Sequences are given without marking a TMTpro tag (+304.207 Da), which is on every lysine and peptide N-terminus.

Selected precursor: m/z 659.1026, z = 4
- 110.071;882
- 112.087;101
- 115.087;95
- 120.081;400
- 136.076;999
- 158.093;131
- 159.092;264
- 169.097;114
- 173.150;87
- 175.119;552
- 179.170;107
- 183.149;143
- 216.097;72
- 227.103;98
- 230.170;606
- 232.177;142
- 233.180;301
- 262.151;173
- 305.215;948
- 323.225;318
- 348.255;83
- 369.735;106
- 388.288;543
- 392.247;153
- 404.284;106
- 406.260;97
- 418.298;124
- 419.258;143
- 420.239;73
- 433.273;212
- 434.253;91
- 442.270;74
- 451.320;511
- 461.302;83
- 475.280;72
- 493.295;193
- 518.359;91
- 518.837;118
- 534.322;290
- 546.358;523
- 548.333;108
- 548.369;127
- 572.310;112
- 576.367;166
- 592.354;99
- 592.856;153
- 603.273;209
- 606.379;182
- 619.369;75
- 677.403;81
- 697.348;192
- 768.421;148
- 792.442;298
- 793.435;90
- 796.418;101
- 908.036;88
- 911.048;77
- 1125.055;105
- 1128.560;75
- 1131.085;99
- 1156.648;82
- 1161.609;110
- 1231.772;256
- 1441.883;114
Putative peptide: STLADYSAQKDLEPESDR
Confidence in the match: 90%
PTMs: only the fixed ones
Formula: C100[13C]14H183N25[15N]4O41
Calculated mass: 2632.3477 Da
Precursor mass error: +12.7 ppm
Explained intensity: 29%
Bonds covered: 7 of 17
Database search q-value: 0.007
Neutral mass: 2632.381 Da
Residues the ladder does not order: A4-D5, Y6-S7, A8-E13, P14-D17
Annotated peaks:
ion	m/z
immonium R-NH3	112.09
immonium Y	136.08
y1-NH3	158.09
y1	175.12
cleaved tag	305.22
b1	392.25
b2-H2O	475.28
b2	493.30
y5	603.27
b3	606.38
b5	792.44
y11++	796.42

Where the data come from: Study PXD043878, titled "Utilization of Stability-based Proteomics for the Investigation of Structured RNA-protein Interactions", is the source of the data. Organism: Homo sapiens. LNCaP nuclear lysates treated with RNA ligands; SPROX, TPP or triple helix pulldown; iFASP digestion, TMT 16-plex labelling, offline C18 cleanup; LC-MS/MS on Orbitrap Exploris 480. Sample details: strain: LNCaP; material: nuclear lysate. Proteolytic enzyme: trypsin. Fragment spectra were generated by HCD and measured on Orbitrap Exploris 480.